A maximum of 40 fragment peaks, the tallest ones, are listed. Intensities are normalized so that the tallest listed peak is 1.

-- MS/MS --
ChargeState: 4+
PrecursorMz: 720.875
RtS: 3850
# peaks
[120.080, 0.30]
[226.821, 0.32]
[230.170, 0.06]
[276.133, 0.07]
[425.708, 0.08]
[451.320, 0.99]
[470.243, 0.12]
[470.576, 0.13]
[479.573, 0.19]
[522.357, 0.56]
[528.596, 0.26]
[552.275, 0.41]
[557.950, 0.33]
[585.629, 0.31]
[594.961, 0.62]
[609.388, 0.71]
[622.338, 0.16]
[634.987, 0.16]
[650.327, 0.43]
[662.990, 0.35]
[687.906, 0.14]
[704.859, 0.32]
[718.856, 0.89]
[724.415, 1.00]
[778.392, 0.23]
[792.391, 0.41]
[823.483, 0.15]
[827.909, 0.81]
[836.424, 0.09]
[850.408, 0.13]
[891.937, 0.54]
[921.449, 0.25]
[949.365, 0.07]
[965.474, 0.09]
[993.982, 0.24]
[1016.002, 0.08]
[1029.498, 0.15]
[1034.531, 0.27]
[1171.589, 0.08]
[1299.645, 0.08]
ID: [TMTpro]-SVDDEALHQHFAQFGAVDSAK[TMTpro] (confidence 0.99)
PTMs: a TMTpro tag on the N-terminus and a TMTpro tag on K21 | Chemical formula: C115[13C]14H196N30[15N]4O40 | Matched intensity: 79% | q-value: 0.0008
Marked peaks: 120.080 = immonium F | 276.133 = internal QF | 451.320 = y1 | 479.573 = b10³⁺ | 522.357 = y2 | 528.596 = b11³⁺ | 552.275 = b12³⁺ | 594.961 = b13³⁺ | 609.388 = y3 | 650.327 = b9²⁺ | 662.990 = b15³⁺ | 718.856 = b10²⁺ | 724.415 = y4 | 792.391 = b11²⁺ | 823.483 = y5 | 827.909 = b12²⁺ | 850.408 = b5 | 891.937 = b13²⁺ | 921.449 = b6 | 965.474 = b14²⁺ | 993.982 = b15²⁺ | 1029.498 = b16²⁺ | 1034.531 = b7 | 1171.589 = b8 | 1299.645 = b9

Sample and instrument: Proteins were proteolysed with trypsin. The mass spectrometer was Orbitrap Fusion Lumos.